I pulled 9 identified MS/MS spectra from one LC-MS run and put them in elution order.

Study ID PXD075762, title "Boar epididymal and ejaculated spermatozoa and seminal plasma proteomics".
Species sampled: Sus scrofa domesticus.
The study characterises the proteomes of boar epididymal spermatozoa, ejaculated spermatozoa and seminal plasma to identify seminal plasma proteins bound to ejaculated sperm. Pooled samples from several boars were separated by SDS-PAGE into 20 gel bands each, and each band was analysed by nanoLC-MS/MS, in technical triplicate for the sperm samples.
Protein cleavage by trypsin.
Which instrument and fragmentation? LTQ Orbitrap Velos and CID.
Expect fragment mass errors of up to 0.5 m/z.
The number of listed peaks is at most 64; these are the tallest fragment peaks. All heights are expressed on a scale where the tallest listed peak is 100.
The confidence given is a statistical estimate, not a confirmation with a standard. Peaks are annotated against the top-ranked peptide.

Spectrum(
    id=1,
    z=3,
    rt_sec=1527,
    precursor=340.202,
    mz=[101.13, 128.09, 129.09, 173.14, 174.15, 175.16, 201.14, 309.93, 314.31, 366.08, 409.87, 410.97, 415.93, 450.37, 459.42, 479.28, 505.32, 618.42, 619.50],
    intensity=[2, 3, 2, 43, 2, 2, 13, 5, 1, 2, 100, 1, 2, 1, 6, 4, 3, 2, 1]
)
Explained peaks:
505.32	y4
618.42	y5
309.93	y5^2
409.87	y7^2
459.42	y8^2
173.14	a2
201.14	b2 or b4^2
Best match: TVSLLSKDR (near certain)

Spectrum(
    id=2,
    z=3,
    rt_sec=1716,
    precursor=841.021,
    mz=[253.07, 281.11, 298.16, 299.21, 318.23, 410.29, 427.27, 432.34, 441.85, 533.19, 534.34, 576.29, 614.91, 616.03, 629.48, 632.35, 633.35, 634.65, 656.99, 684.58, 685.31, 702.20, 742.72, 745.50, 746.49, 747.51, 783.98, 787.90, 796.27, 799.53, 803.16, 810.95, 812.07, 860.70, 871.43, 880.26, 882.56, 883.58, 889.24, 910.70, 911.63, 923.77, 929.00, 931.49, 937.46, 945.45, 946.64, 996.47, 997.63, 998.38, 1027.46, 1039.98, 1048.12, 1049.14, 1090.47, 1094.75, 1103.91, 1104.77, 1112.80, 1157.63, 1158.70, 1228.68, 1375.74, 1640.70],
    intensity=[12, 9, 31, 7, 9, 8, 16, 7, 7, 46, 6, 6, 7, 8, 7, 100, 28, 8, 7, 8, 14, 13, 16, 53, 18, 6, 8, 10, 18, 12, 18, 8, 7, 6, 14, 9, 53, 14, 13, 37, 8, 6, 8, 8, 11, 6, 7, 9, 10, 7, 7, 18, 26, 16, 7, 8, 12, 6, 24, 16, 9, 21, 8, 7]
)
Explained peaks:
432.34	y3
533.19	y4
632.35	y5
745.50	y6
882.56	y7
441.85	y7^2
997.63	y8
1157.63	y9
1228.68	y10
614.91	y10^2
410.29	y10^3
1375.74	y11
796.27	y13^2
910.70	y15^2
1048.12	y17^2
1112.80	y18^2
298.16	b2
427.27	b3
702.20	b5
931.49	b7
889.24	b14^2
945.45	b15^2
281.11	b2-NH3
1027.46	b8-H2O
534.34	y4 isotope
633.35	y5 isotope
746.49	y6 isotope
883.58	y7 isotope
1158.70	y9 isotope
Best match: C[Carbamidomethyl]HEC[Carbamidomethyl]DTKNTFAC[Carbamidomethyl]DHIVTC[Carbamidomethyl]PR (near certain)

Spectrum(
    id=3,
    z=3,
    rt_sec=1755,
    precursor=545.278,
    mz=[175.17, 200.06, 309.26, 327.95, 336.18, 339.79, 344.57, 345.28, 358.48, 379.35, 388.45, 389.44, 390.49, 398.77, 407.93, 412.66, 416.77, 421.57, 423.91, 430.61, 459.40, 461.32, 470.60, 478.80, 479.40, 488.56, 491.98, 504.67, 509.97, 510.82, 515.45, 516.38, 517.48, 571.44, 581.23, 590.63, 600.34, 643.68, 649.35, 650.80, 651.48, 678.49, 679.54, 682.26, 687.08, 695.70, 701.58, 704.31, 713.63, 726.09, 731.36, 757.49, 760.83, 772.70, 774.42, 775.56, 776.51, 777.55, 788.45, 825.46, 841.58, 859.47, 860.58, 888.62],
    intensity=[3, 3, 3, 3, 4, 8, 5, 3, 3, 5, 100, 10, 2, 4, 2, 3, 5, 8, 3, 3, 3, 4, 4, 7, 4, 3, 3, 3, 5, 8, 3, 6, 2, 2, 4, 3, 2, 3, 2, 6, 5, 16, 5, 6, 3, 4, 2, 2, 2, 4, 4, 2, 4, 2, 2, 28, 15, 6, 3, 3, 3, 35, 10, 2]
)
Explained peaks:
175.17	y1
678.49	y6
775.56	y7
388.45	y7^2
459.40	b5
788.45	b8
859.47	b9
421.57	b9-H2O^2
679.54	y6 isotope
776.51	y7 isotope
860.58	b9 isotope
Best match: GKGDTLESAPPATAYR (near certain)

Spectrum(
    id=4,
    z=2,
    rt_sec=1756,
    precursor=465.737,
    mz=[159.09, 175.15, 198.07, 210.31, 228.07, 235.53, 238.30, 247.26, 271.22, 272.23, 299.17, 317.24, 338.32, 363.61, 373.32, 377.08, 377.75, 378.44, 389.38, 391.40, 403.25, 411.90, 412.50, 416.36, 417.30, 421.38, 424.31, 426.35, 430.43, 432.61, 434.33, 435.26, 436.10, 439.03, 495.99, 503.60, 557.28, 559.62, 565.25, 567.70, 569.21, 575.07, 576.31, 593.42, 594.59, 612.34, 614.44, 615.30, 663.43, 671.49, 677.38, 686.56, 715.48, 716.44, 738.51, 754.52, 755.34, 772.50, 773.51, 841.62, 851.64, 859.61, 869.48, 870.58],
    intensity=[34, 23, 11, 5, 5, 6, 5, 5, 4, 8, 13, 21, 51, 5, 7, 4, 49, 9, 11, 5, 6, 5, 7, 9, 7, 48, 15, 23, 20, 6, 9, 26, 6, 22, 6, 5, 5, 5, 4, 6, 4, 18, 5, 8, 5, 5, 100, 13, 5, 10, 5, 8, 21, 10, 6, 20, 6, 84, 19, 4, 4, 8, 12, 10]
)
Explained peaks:
175.15	y1
338.32	y2
614.44	y4
715.48	y5
772.50	y6
859.61	y7
430.43	y7^2
159.09	b2
317.24	b4
593.42	b6
434.33	y3-NH3
754.52	y6-H2O
377.75	y6-H2O^2
421.38	y7-H2O^2
299.17	b4-H2O
738.51	b7-H2O
615.30	y4 isotope
716.44	y5 isotope
755.34	y6-H2O isotope
773.51	y6 isotope
Best match: ASGTYLYR (near certain)

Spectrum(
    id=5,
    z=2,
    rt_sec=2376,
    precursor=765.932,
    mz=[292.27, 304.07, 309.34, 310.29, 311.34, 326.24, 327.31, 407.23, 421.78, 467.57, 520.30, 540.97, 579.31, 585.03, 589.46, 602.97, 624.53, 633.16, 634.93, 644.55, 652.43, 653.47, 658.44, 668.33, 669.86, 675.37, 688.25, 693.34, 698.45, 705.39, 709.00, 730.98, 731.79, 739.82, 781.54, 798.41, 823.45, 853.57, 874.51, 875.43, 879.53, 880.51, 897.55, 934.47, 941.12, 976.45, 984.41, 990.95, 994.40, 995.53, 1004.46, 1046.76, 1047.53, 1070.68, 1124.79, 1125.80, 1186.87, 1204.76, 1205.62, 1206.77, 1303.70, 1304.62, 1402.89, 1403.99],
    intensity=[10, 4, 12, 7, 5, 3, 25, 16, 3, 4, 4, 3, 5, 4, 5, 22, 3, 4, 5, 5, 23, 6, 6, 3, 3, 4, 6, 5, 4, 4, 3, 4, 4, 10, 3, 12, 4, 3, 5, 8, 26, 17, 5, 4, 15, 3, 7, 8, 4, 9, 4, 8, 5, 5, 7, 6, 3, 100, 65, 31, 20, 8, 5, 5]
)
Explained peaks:
407.23	y3
705.39	y6
879.53	y8
1204.76	y11
602.97	y11^2
1303.70	y12
1402.89	y13
327.31	b3
652.43	b6
897.55	b9
1124.79	b11
292.27	y2-H2O
976.45	y9-H2O
309.34	b3-H2O
624.53	a6
653.47	b6 isotope
1125.80	b11 isotope
1205.62	y11 isotope
1304.62	y12 isotope
1403.99	y13 isotope
Best match: KVVPIDSSANLPYK (near certain)

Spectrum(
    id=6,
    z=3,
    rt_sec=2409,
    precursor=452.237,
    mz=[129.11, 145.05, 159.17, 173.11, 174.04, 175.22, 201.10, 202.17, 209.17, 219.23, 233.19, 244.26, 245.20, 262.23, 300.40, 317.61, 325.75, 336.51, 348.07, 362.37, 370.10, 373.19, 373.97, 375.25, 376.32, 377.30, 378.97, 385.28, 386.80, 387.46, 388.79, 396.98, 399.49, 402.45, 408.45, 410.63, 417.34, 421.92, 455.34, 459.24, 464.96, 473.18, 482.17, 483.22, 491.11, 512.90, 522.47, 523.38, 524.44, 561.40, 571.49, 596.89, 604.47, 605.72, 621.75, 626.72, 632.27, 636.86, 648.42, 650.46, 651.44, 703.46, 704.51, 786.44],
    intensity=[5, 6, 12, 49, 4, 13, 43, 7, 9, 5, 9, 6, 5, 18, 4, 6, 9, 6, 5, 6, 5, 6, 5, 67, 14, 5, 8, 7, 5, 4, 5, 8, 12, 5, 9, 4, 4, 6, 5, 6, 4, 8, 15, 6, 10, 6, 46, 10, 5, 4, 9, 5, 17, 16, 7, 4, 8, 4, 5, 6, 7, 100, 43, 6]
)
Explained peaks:
175.22	y1
262.23	y2
375.25	y3
522.47	y4
650.46	y5
325.75	y5^2
512.90	y8^2
605.72	y9^2
145.05	b2
459.24	b4
417.34	b7^2
491.11	b8^2
244.26	y2-H2O
408.45	b7-H2O^2
482.17	b8-H2O^2 or b8-NH3^2
159.17	imm W
376.32	y3 isotope
523.38	y4 isotope
Best match: GSWKMDKFLSR (near certain)

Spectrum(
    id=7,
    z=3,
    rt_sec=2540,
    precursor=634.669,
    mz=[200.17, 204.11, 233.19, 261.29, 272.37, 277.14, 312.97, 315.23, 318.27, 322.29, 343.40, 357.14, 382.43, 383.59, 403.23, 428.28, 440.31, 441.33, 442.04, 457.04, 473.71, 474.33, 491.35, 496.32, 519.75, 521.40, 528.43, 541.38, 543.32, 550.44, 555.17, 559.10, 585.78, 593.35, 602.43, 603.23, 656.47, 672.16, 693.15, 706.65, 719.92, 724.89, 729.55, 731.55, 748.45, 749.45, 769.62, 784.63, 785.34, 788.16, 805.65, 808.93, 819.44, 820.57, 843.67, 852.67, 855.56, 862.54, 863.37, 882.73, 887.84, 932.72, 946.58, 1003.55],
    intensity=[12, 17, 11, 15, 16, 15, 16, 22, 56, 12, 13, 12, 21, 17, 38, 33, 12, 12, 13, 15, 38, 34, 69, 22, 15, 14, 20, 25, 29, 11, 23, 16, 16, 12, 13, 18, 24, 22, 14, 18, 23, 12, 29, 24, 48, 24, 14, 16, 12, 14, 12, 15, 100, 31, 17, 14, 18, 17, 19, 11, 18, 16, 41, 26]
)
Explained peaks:
491.35	y4
748.45	y6
819.44	y7
1003.55	y9
887.84	y16^2
200.17	b2
315.23	b3
428.28	b4
543.32	b5
272.37	b5^2
656.47	b6
706.65	b13^2
749.45	y6 isotope
820.57	y7 isotope
Best match: KADLDIKDAIAQESTQR (near certain)

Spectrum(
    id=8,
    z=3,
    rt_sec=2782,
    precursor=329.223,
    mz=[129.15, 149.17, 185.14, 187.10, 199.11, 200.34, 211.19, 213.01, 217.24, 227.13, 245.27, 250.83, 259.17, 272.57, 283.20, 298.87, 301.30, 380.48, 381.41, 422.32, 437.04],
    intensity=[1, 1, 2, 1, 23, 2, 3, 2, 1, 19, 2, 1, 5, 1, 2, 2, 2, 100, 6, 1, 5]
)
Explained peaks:
211.19	y3^2
380.48	y6^2
437.04	y7^2
227.13	b2
283.20	b5^2
199.11	a2
Best match: LLPLKFVR (very likely)

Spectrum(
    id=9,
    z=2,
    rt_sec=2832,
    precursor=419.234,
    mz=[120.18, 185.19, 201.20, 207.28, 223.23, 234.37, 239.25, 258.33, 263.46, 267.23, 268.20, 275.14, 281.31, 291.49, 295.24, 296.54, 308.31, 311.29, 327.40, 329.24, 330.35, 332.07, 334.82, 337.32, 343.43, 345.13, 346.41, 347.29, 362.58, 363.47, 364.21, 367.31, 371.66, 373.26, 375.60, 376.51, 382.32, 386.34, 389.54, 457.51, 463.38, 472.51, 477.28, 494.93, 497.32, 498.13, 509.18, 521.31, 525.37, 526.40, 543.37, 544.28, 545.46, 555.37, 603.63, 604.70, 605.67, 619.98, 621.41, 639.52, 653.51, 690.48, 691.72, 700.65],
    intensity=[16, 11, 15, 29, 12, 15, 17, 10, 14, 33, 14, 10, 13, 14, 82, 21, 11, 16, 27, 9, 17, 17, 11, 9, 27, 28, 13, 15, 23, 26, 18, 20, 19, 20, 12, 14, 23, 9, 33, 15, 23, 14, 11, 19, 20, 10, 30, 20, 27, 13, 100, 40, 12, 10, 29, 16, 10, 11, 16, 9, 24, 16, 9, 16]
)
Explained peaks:
343.43	y3
543.37	y5
690.48	y6
295.24	b2
382.32	b3
364.21	b3-H2O
477.28	b4-H2O
267.23	a2
544.28	y5 isotope
Best match: FFSIAPR (very likely)